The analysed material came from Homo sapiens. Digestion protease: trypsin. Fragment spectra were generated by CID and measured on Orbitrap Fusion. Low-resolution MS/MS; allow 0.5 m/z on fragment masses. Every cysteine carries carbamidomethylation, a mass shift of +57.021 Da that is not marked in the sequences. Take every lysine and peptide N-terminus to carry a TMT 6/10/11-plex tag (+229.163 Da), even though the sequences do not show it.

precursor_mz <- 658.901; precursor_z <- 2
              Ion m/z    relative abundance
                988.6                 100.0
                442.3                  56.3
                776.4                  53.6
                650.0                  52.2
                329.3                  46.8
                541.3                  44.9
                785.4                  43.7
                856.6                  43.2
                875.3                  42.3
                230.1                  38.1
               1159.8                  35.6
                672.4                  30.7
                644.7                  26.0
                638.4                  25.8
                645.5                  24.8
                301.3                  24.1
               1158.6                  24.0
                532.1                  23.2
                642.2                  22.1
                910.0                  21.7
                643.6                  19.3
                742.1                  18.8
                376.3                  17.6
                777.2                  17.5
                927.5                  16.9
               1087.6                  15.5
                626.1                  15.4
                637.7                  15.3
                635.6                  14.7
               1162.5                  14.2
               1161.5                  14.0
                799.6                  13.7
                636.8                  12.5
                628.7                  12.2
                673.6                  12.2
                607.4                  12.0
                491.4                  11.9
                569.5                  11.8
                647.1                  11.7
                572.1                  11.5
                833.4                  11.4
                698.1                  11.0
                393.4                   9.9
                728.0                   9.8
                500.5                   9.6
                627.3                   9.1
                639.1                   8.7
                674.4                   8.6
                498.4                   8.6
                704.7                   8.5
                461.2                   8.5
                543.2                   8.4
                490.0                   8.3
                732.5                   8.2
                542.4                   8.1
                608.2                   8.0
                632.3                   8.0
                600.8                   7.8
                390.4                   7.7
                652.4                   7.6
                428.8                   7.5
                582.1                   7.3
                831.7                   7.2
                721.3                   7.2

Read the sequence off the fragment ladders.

Precursor record: m/z 658.901 | charge 2+ | neutral mass 1315.787 Da.

y-ion ladder, read starting at the C-terminus, from H2O plus a proton (19.018):
y? 390.4: +371.4 = residues left unassigned
y? 461.2: +70.8 = A
y? 532.1: +70.9 = A
y? 776.4: +244.3 = a gap that could be D + E, or F + P, or L/I + M, or M(+15.99) + P
y? 875.3: +98.9 = V
y? 988.6: +113.3 = L/I
Gap between the last y ion and the whole peptide (MH+): 328.2 = V with the terminal +229.16

In the b series, reading runs from the N-terminus and begins at a proton (1.007):
b1 329.3: +328.3 = V with the terminal +229.16
b2 442.3: +113.0 = L/I
b3 541.3: +99.0 = V
b4 672.4: +131.1 = M
b5 785.4: +113.0 = L/I
b6 856.6: +71.2 = A
b7 927.5: +70.9 = A
Going from the last b ion to the whole peptide (MH+ minus water): 371.3 = residues left unassigned

Combined: VLVMLAA[371.4 Da]. These steps give only the mass of each gap. L = Leu or Ile.

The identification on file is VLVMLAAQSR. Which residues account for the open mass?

371.4 = QSR (calculated 371.192)
Its calculated mass is 1315.785 Da, and the precursor gives 1315.787.

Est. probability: 99%
Identified fragments:
ion	m/z
y9+	988.6
b2+	442.3
y7+	776.4
precursor-H2O++	650.0
b1+	329.3
b3+	541.3
b5+	785.4
b6+	856.6
y8+	875.3
b4+	672.4
a1+	301.3
y5+	532.1
y7+ isotope	777.2
b7+	927.5
y4+	461.2
b3+ isotope	542.4
y3+	390.4